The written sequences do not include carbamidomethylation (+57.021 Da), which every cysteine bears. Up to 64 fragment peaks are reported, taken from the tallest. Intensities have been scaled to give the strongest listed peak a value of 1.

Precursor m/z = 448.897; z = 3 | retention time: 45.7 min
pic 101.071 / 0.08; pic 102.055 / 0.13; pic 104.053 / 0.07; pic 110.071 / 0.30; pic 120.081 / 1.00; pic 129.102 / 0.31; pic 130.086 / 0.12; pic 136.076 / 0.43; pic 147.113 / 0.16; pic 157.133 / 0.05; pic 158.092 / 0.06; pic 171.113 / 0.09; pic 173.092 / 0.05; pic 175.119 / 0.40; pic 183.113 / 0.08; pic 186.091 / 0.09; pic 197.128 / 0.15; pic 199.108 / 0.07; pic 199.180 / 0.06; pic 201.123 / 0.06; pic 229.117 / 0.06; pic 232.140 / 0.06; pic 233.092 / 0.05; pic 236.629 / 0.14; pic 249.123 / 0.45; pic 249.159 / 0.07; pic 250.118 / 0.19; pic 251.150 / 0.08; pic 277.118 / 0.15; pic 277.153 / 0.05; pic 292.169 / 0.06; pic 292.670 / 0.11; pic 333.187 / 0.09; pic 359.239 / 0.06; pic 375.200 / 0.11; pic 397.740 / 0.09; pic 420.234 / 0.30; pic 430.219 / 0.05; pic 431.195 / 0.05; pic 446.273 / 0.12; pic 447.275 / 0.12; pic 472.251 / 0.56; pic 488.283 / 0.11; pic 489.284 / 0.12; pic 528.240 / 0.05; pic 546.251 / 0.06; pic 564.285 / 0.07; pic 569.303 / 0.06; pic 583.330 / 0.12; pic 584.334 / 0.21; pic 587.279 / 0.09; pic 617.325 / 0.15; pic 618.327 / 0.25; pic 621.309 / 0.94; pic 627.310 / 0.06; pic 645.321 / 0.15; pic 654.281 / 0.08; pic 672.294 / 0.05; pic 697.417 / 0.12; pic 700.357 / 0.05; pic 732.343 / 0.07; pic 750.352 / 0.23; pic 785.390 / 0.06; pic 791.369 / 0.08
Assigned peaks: 472.251 y4, 175.119 y1, 645.321 b6, 617.325 a6, 236.629 y4 2+, 102.055 imm(E), 375.200 y3, 587.279 y5, 101.071 imm(Q), 199.108 b2-NH3, 627.310 b6-H2O, 546.251 b5, 158.092 y1-NH3, 528.240 b5-H2O, 700.357 y6
Plausible peptides:
#1 KSQDSVLDPAER: 0.99
Formula: C55H93N17O22
Bond coverage: 6 of 11
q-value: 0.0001
Protein match: Microtubule-actin cross-linking factor 1, isoforms 1/2/3/4 (Macf1, Q9QXZ0)
Residues: 56-67
Observed mass: 1343.669 Da
Residues whose order the peaks leave open: K1-S5, A10-E11

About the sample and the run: The sample is from Mus musculus. Cleaved with trypsin. The mass spectrometer was Q Exactive Plus.